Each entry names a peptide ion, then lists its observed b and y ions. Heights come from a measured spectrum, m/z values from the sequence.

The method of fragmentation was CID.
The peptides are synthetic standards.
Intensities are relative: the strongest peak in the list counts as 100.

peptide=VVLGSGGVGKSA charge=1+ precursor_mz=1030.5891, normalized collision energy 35
1) 312.2282=4.0 [b3]
2) 362.2034=6.0 [y4]
3) 369.2496=4.0 [b4]
4) 456.2816=2.0 [b5]
5) 461.2718=5.0 [y5]
6) 513.3031=3.0 [b6]
7) 518.2933=10.0 [y6]
8) 570.3246=23.0 [b7]
9) 575.3148=20.0 [y7]
10) 662.3468=15.0 [y8]
11) 669.3930=40.0 [b8]
12) 719.3682=60.0 [y9]
13) 726.4145=16.0 [b9]
14) 854.5094=42.0 [b10]
15) 941.5414=100.0 [b11]

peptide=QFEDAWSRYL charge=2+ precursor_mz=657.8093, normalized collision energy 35
1) 276.1343=5.1 [b2]
2) 295.1652=17.7 [y2]
3) 398.2110=1.3 [y6++]
4) 405.1768=7.6 [b3]
5) 451.2664=20.3 [y3]
6) 455.7245=2.5 [y7++]
7) 510.7303=19.0 [b8++]
8) 520.2038=6.3 [b4]
9) 538.2984=100.0 [y4]
10) 591.2409=16.5 [b5]
11) 592.2620=60.7 [b9++]
12) 593.7800=10.1 [y9++]
13) 724.3777=68.4 [y5]
14) 777.3203=10.1 [b6]
15) 795.4148=20.3 [y6]
16) 864.3522=3.8 [b7]
17) 910.4418=22.8 [y7]
18) 1020.4534=17.7 [b8]
19) 1039.4844=19.0 [y8]
20) 1186.5527=1.3 [y9]

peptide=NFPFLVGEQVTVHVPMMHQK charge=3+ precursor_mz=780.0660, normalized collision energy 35
1) 262.1186=3.8 [b2]
2) 604.3074=2.5 [y10++]
3) 619.3239=2.5 [b5]
4) 718.3923=5.0 [b6]
5) 771.3640=6.2 [y6]
6) 810.9029=18.8 [y14++]
7) 860.4371=11.3 [y15++]
8) 916.9791=5.0 [y16++]
9) 990.5133=5.0 [y17++]
10) 1039.0397=100.0 [y18++]

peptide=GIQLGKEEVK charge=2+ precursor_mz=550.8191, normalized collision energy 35
1) 171.1128=8.8 [b2]
2) 246.1812=53.9 [y2]
3) 299.1714=46.1 [b3]
4) 375.2238=6.6 [y3]
5) 412.2554=13.2 [b4]
6) 465.7664=48.3 [y8++]
7) 469.2769=4.4 [b5]
8) 504.2664=12.1 [y4]
9) 522.3084=4.4 [y9++]
10) 597.3719=2.2 [b6]
11) 632.3614=12.1 [y5]
12) 689.3828=90.1 [y6]
13) 726.4145=12.1 [b7]
14) 802.4669=70.3 [y7]
15) 855.4570=100.0 [b8]
16) 930.5255=19.8 [y8]
17) 954.5255=28.6 [b9]

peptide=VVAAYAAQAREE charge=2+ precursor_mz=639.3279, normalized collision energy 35
1) 199.1441=7.5 [b2]
2) 270.1812=9.0 [b3]
3) 277.1030=14.9 [y2]
4) 341.2183=11.9 [b4]
5) 387.6907=3.0 [y7++]
6) 433.2041=49.2 [y3]
7) 469.2223=1.5 [y8++]
8) 501.2800=28.4 [b10++]
9) 504.2816=80.6 [b5]
10) 540.2595=16.4 [y10++]
11) 565.8013=56.7 [b11++]
12) 575.3188=77.6 [b6]
13) 589.7936=25.4 [y11++]
14) 632.2998=22.4 [y5]
15) 646.3559=10.4 [b7]
16) 703.3369=64.2 [y6]
17) 774.4145=100.0 [b8]
18) 845.4516=43.3 [b9]
19) 937.4374=38.8 [y8]
20) 1001.5527=68.7 [b10]
21) 1008.4745=16.4 [y9]
22) 1079.5116=26.9 [y10]
23) 1130.5953=13.4 [b11]

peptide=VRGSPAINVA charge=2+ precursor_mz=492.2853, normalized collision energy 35
1) 189.1234=2.0 [y2]
2) 303.1663=3.0 [y3]
3) 398.2272=15.0 [b8++]
4) 400.2303=2.0 [b4]
5) 416.2504=2.0 [y4]
6) 442.7511=7.0 [y9++]
7) 447.7614=100.0 [b9++]
8) 568.3202=3.0 [b6]
9) 584.3402=2.0 [y6]
10) 681.4042=11.0 [b7]
11) 795.4471=14.0 [b8]

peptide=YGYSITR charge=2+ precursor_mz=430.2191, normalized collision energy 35
1) 175.1190=5.0 [y1]
2) 221.0921=41.0 [b2]
3) 276.1666=20.0 [y2]
4) 320.1767=13.0 [y5++]
5) 384.1554=34.0 [b3]
6) 389.2507=26.0 [y3]
7) 471.1874=9.0 [b4]
8) 476.2827=96.0 [y4]
9) 584.2715=5.0 [b5]
10) 639.3461=100.0 [y5]
11) 685.3192=4.0 [b6]
12) 696.3675=49.0 [y6]

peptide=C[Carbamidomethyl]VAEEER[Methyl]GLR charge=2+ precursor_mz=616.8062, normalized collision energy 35
1) 175.1190=16.0 [y1]
2) 260.1064=34.0 [b2]
3) 288.2030=5.0 [y2]
4) 322.6956=44.0 [y5++]
5) 331.1435=27.0 [b3]
6) 345.2245=36.0 [y3]
7) 387.2169=55.0 [y6++]
8) 444.6976=4.0 [b7++]
9) 451.7382=9.0 [y7++]
10) 460.1860=30.0 [b4]
11) 473.2084=5.0 [b8++]
12) 487.2567=100.0 [y8++]
13) 515.3412=62.0 [y4]
14) 529.7504=79.0 [b9++]
15) 536.7909=8.0 [y9++]
16) 589.2286=25.0 [b5]
17) 644.3839=31.0 [y5]
18) 718.2712=15.0 [b6]
19) 773.4265=13.0 [y6]
20) 888.3880=13.0 [b7]
21) 902.4690=5.0 [y7]
22) 945.4095=7.0 [b8]
23) 973.5061=7.0 [y8]
24) 1058.4935=54.0 [b9]

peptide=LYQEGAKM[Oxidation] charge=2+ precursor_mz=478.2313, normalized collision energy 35
1) 166.0532=11.5 [y1]
2) 277.1547=42.3 [b2]
3) 294.1482=16.7 [y2]
4) 340.1576=30.8 [y6++]
5) 365.1853=9.0 [y3]
6) 405.2133=20.5 [b3]
7) 422.2068=57.7 [y4]
8) 534.2559=19.2 [b4]
9) 551.2494=50.0 [y5]
10) 591.2773=3.8 [b5]
11) 662.3144=47.4 [b6]
12) 679.3079=100.0 [y6]
13) 790.4094=17.9 [b7]
14) 842.3713=7.7 [y7]

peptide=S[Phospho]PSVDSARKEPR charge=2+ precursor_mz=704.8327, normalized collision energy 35
1) 272.1717=26.0 [y2]
2) 401.2143=1.0 [y3]
3) 422.2434=8.0 [y7++]
4) 479.7569=4.0 [y8++]
5) 529.3093=3.0 [y4]
6) 566.1858=3.0 [b5]
7) 572.8071=73.0 [y10++]
8) 617.7768=1.0 [b11++]
9) 621.3335=100.0 [y11++]
10) 685.4104=2.0 [y5]
11) 843.4796=8.0 [y7]
12) 1008.4510=1.0 [b9]
13) 1057.5748=1.0 [y9]
14) 1137.4937=5.0 [b10]

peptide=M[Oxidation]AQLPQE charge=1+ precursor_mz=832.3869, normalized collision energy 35
1) 347.1384=30.0 [b3]
2) 373.1718=100.0 [y3]
3) 460.2224=83.0 [b4]
4) 486.2558=26.0 [y4]
5) 557.2752=3.0 [b5]
6) 614.3144=10.0 [y5]
7) 685.3515=22.0 [y6]

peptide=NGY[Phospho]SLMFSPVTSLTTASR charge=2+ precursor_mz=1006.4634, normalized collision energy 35
1) 415.1013=3.0 [b3]
2) 434.2358=6.0 [y4]
3) 468.2614=1.0 [y9++]
4) 502.1334=4.0 [b4]
5) 516.7878=2.0 [y10++]
6) 535.2834=13.0 [y5]
7) 560.3038=2.0 [y11++]
8) 615.2174=6.0 [b5]
9) 648.3675=7.0 [y6]
10) 699.3583=1.0 [y13++]
11) 735.3995=12.0 [y7]
12) 746.2579=14.0 [b6]
13) 755.9003=2.0 [y14++]
14) 836.4472=23.0 [y8]
15) 893.3263=30.0 [b7]
16) 920.9312=2.0 [y16++]
17) 935.5156=7.0 [y9]
18) 949.4419=5.0 [y17++]
19) 980.3583=16.0 [b8]
20) 1032.5684=86.0 [y10]
21) 1077.4111=2.0 [b9]
22) 1119.6005=100.0 [y11]
23) 1176.4795=9.0 [b10]
24) 1266.6688=57.0 [y12]
25) 1277.5272=4.0 [b11]
26) 1364.5592=2.0 [b12]
27) 1397.7094=35.0 [y13]
28) 1477.6433=4.0 [b13]
29) 1510.7933=6.0 [y14]
30) 1578.6909=1.0 [b14]
31) 1597.8254=9.0 [y15]
32) 1679.7386=1.0 [b15]
33) 1750.7758=2.0 [b16]
34) 1837.8077=2.0 [b17]

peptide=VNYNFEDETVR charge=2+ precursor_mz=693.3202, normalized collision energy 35
1) 214.1186=18.0 [b2]
2) 274.1874=7.0 [y2]
3) 375.2350=21.0 [y3]
4) 377.1819=17.0 [b3]
5) 491.2249=14.0 [b4]
6) 504.2776=22.0 [y4]
7) 505.2329=6.0 [y8++]
8) 586.7646=40.0 [y9++]
9) 619.3046=50.0 [y5]
10) 638.2933=26.0 [b5]
11) 643.7860=24.0 [y10++]
12) 748.3472=100.0 [y6]
13) 767.3359=9.0 [b6]
14) 882.3629=8.0 [b7]
15) 895.4156=85.0 [y7]
16) 1009.4585=75.0 [y8]
17) 1011.4054=7.0 [b8]
18) 1112.4531=3.0 [b9]
19) 1172.5219=86.0 [y9]
20) 1211.5215=5.0 [b10]
21) 1286.5648=3.0 [y10]